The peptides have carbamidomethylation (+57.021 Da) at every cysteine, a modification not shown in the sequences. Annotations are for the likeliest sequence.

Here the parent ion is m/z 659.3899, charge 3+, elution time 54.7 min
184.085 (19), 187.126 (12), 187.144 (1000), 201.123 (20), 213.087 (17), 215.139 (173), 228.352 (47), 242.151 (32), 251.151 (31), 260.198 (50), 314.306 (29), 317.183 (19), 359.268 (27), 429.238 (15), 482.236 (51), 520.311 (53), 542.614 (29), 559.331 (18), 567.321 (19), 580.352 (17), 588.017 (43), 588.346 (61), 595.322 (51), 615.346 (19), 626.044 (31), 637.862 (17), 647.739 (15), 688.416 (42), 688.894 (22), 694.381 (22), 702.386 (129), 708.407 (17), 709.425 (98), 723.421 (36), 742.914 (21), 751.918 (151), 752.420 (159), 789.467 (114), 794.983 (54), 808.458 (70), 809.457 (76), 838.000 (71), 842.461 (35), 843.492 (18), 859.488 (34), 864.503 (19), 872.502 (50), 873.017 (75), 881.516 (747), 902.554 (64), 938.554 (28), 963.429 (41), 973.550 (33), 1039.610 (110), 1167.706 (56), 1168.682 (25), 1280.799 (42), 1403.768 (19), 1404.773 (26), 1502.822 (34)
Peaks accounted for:
260.198,y2
359.268,y3
688.416,y6
789.467,y7
902.554,y8
1039.610,y9
520.311,y9++
1167.706,y10
1280.799,y11
709.425,y12++
838.000,y15++
881.516,y16++
215.139,b2
809.457,b8
872.502,y16-H2O++
873.017,y16-NH3++
187.144,a2
201.123,internal IS
251.151,internal IH
429.238,internal SLEV
Shortlist:
1) TISSGIHLKHITSLEVIK (confidence 99%)
Molecular formula: C89H154N24O26
Monoisotopic mass: 1975.1466 Da
Intensity explained: 65%
Backbone bonds with an ion: 11 of 17
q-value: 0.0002
Source protein: Platelet factor 4 (Pf4, Q9Z126)
Protein positions: 49-66
Measured neutral mass: 1975.148 Da
Stretches of unproven order: T1-I2, S4-I6, S13-E15, I17-K18

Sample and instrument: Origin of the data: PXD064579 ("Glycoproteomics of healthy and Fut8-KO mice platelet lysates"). Sample: Mus musculus. Conditions of this sample: material: platelet lysate; extract: HILIC glycopeptide enrichment of tryptic peptides. The protein sample was treated with trypsin for digestion. MS instrument: Orbitrap Exploris 480 | fragmentation: HCD.